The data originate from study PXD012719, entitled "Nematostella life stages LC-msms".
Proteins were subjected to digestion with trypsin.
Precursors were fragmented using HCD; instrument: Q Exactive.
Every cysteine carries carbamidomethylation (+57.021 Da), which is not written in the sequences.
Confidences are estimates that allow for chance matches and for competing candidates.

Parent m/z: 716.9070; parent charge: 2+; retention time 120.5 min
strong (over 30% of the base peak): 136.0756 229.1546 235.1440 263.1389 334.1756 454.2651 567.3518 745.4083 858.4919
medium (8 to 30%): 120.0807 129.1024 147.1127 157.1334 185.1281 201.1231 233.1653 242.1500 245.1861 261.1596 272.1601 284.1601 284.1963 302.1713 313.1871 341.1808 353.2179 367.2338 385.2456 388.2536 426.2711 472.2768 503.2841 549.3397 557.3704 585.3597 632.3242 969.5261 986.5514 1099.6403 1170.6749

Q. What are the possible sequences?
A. VYALQILEDQLK
Confidence: 0.99

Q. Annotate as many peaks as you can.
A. y1-H2O = 129.1024; Y immonium = 136.0756; y1 = 147.1127; internal-AL-CO = 157.1334; internal-AL = 185.1281; a2 = 235.1440; internal-LQ = 242.1500; b2 = 263.1389; internal-ALQ = 313.1871; b3 = 334.1756; y3 = 388.2536; internal-ALQI = 426.2711; y4 = 503.2841; y5 = 632.3242; y6 = 745.4083; y7 = 858.4919; y8-NH3 = 969.5261; y8 = 986.5514; y9 = 1099.6403; y10 = 1170.6749

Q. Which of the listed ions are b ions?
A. b2 and b3.

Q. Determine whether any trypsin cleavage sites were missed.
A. Zero.

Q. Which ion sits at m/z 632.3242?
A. The signal at m/z 632.3242 corresponds to y5, namely the last 5 residues (EDQLK), charge 1+.